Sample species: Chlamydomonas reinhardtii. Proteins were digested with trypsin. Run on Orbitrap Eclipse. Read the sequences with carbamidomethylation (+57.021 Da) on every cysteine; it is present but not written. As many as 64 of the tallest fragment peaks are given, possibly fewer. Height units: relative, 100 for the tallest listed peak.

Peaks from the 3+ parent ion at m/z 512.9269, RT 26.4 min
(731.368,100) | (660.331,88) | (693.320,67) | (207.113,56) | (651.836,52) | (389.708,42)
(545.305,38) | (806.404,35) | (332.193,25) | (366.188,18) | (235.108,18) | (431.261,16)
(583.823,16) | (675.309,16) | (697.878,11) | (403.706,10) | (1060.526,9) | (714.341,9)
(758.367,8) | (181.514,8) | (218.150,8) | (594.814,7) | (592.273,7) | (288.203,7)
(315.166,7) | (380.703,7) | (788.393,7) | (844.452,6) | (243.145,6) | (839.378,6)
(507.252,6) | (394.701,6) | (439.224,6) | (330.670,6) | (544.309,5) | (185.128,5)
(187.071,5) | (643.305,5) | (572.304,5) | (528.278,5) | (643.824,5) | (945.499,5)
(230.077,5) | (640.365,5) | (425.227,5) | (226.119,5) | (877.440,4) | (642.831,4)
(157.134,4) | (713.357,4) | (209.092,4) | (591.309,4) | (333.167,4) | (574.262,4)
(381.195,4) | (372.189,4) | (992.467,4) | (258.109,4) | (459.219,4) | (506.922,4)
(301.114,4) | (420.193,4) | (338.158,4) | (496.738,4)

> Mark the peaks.
218.150 is y2; 332.193 is y3; 431.261 is y4; 545.305 is y5; 660.331 is y6; 330.670 is y6²⁺; 731.368 is y7; 366.188 is y7²⁺; 844.452 is y8; 945.499 is y9; 1060.526 is y10; 594.814 is y11²⁺; 651.836 is y12²⁺; 235.108 is b2; 592.273 is b5; 693.320 is b6; 806.404 is b7; 403.706 is b7²⁺; 877.440 is b8; 439.224 is b8²⁺; 992.467 is b9; 496.738 is b9²⁺; 315.166 is y3-NH3; 528.278 is y5-NH3; 643.305 is y6-NH3; 713.357 is y7-H2O; 714.341 is y7-NH3; 642.831 is y12-H2O²⁺; 574.262 is b5-H2O; 675.309 is b6-H2O; 338.158 is b6-H2O²⁺; 788.393 is b7-H2O; 394.701 is b7-H2O²⁺; 207.113 is a2; 506.922 is p-H2O³⁺; 507.252 is p-NH3³⁺; 157.134 is internal LA-CO; 185.128 is internal LA; 187.071 is internal AD; 230.077 is internal DN; 243.145 is internal NK; 301.114 is internal ADN; 459.219 is internal NKDT

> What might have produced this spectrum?
AYNKDTLADNVNAK (confidence 99%)